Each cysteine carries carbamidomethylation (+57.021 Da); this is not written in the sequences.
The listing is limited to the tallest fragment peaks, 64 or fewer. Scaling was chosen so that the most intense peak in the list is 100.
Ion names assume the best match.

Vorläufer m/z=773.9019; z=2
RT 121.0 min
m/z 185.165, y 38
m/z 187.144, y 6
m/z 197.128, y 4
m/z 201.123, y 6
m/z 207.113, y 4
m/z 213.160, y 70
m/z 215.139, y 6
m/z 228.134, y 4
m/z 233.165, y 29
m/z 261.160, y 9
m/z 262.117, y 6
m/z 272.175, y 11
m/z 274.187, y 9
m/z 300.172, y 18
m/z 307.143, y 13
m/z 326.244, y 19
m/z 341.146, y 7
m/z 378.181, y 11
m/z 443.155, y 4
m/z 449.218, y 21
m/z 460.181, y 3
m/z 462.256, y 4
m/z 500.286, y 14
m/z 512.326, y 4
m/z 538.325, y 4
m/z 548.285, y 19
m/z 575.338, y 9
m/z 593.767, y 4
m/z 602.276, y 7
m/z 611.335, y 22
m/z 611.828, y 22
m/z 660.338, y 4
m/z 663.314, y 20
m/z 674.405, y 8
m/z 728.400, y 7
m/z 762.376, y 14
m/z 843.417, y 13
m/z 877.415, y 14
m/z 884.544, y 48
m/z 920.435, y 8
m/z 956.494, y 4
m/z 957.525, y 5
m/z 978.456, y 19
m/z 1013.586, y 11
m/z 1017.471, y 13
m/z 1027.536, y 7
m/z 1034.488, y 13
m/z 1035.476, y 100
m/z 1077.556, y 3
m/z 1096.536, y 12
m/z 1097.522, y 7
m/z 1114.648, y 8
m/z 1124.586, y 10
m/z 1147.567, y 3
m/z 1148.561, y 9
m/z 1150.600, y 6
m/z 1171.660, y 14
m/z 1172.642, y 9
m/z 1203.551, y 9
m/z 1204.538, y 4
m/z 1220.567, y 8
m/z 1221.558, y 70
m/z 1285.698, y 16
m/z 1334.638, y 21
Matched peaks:
| m/z | ion |
|---|---|
| 307.143 | y(2) +CK |
| 378.181 | y(3) +A |
| 449.218 | y(4) +A |
| 548.285 | y(5) +V |
| 663.314 | y(6) +N[+0.9840] |
| 762.376 | y(7) +V |
| 877.415 | y(8) +D |
| 978.456 | y(9) +T |
| 1035.476 | y(10) +G |
| 1221.558 | y(11) +W |
| 1334.638 | y(12) +I |
| 213.160 | b(2) +LV |
| 326.244 | b(3) +I |
| 512.326 | b(4) +W |
| 1017.471 | y(10)-H2O |
| 1203.551 | y(11)-H2O |
| 1204.538 | y(11)-NH3 |
| 602.276 | y(11)-H2O 2+ |
| 185.165 | a(2) |
| 272.175 | internal-IW-CO |
| 300.172 | internal-IW |
| 460.181 | internal-WGTD |
Match: LVIWGTDVN[+0.9840]VAACK - firm, 99%
PTMs: deamidation on N9
Calculated monoisotopic mass: 1545.7861 Da
Precursor error: +2.0 ppm
Intensity explained: 56%
Organism: Homo sapiens
Observed mass: 1545.789 Da

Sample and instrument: The biological source of the sample is Homo sapiens. Sample conditions: run type: fraction series; material: cell lysate tryptic digest; method: 2D SCX-RP UHPLC-MS/MS, long gradients; fraction: SCX 20 mM salt step. Protease for the digest: trypsin. Fragmentation used: HCD.